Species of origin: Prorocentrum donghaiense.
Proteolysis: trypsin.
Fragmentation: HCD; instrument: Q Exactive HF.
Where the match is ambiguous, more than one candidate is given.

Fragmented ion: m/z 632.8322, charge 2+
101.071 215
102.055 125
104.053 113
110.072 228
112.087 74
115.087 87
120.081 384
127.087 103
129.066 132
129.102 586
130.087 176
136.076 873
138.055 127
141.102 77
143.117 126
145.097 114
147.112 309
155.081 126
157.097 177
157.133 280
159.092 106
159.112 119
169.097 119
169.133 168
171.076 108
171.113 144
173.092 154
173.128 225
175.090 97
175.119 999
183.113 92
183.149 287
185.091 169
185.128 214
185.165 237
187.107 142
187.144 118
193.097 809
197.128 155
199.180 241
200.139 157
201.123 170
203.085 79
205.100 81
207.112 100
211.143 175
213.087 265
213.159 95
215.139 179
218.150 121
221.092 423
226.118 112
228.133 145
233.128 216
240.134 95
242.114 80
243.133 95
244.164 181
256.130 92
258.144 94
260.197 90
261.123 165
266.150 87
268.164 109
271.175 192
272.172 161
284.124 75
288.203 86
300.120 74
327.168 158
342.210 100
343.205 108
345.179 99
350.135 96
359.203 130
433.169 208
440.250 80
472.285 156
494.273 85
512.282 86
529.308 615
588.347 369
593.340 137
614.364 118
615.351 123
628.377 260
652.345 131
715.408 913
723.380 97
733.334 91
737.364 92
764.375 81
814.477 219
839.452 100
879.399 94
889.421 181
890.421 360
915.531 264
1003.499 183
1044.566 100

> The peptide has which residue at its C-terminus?
That is arginine (R).

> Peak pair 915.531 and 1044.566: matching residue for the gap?
Measured gap 129.035 versus residue mass 129.043: a match to glutamate (E).

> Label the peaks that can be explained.
102.055 -> E immonium | 112.087 -> R-NH3 immonium | 136.076 -> Y immonium | 175.119 -> y1 | 193.097 -> a2 | 221.092 -> b2 | 242.114 -> int(GPS) | 271.175 -> y2-NH3 | 288.203 -> y2 | 350.135 -> b3 | 433.169 -> b4-H2O | 472.285 -> y4 | 512.282 -> y5-NH3 | 529.308 -> y5 | 628.377 -> y6 | 715.408 -> y7 | 814.477 -> y8 | 890.421 -> b9 | 915.531 -> y9 | 1044.566 -> y10

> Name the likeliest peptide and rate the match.
GYETVSVGPSLR 99%

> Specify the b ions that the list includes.
b2, b3 and b9.

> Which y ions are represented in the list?
y1, y2, y4, y5, y6, y7, y8, y9 and y10.

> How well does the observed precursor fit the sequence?
The calculated m/z comes out at 632.8302, for an error of +3.1 ppm.

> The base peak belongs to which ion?
m/z 175.119 represents y1, namely the last residue (R), charge 1+.